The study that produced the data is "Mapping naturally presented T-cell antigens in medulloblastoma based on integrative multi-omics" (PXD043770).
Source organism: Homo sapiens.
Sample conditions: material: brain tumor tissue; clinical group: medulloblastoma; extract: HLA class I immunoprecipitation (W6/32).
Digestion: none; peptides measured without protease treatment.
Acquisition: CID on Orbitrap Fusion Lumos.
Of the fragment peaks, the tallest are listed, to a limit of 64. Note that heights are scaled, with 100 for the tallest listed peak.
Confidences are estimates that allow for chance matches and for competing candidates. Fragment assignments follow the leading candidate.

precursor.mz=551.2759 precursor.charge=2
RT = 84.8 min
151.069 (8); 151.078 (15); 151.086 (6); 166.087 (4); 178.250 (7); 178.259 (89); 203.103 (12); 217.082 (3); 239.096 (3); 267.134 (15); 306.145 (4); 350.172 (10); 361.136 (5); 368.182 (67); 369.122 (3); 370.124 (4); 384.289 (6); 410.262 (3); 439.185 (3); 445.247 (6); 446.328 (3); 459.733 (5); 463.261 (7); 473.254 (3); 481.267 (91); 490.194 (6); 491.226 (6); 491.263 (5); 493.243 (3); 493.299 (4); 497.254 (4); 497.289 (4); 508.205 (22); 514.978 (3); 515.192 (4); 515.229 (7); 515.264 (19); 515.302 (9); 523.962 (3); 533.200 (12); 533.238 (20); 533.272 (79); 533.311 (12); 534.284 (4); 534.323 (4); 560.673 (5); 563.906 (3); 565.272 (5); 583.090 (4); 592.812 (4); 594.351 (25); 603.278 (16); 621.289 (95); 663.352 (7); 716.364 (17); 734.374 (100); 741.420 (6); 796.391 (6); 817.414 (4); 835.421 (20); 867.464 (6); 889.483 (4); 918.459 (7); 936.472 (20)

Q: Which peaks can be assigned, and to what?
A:
y1 +F 166.09
y2 +T 267.13
y3 +T 368.18
y4 +L 481.27
y5 +L 594.35
y6 +F 741.42
b2 +SE 217.08
b4 +GS 361.14
b5 +F 508.21
b6 +L 621.29
b7 +L 734.37
b8 +T 835.42
b9 +T 936.47
y3-H2O 350.17
y8-H2O 867.46
b5-H2O 490.19
b6-H2O 603.28
b7-H2O 716.36
b8-H2O 817.41
b9-H2O 918.46
TT internal 203.10

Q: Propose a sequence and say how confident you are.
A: SEGSFLLTTF
P(correct): 99%

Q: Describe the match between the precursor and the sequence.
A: Against the calculated m/z of 551.2768, the error is -1.6 ppm.

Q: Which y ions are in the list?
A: y1, y2, y3, y4, y5 and y6.

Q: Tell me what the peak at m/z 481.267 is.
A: What appears at m/z 481.267 is y4, namely the last 4 residues (LTTF), charge 1+.

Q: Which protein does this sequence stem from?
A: Non-POU domain-containing octamer-binding protein (NONO, Q15233), residues 209 to 218.